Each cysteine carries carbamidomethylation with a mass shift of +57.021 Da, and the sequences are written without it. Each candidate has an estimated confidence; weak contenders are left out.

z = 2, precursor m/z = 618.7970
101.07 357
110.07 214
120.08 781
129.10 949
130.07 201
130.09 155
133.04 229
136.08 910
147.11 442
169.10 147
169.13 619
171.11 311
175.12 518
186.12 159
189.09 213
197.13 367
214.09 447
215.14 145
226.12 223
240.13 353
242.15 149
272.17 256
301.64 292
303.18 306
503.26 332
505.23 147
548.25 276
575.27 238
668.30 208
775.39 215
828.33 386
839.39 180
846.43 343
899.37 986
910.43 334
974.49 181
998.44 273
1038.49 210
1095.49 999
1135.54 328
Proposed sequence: TPQAFM[+15.9949]CLPR [high, 99%]
Modifications: oxidation on M6
Chemical formula: C53H85N15O15S2
Calculated monoisotopic mass: 1235.5791 Da
Intensity explained: 29%
Explained peaks: {"101.07": "imm. Q", "120.08": "imm. F", "133.04": "imm. C(cam)", "171.11": "a(2)", "175.12": "y(1)", "272.17": "y(2)", "775.39": "y(6)-CH4SO", "839.39": "y(6)", "846.43": "y(7)-CH4SO", "910.43": "y(7)", "974.49": "y(8)-CH4SO", "1038.49": "y(8)", "1135.54": "y(9)"}

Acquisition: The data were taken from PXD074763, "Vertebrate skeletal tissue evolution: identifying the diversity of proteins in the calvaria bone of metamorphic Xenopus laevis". This one is from Xenopus laevis. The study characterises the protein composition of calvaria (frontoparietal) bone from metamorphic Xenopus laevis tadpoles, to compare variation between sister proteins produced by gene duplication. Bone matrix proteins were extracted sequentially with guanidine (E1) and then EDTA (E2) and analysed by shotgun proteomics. Digestion enzyme: trypsin. Data were collected on Q Exactive HF-X. Fragments with a clear isotope pattern were recalculated as singly charged ions.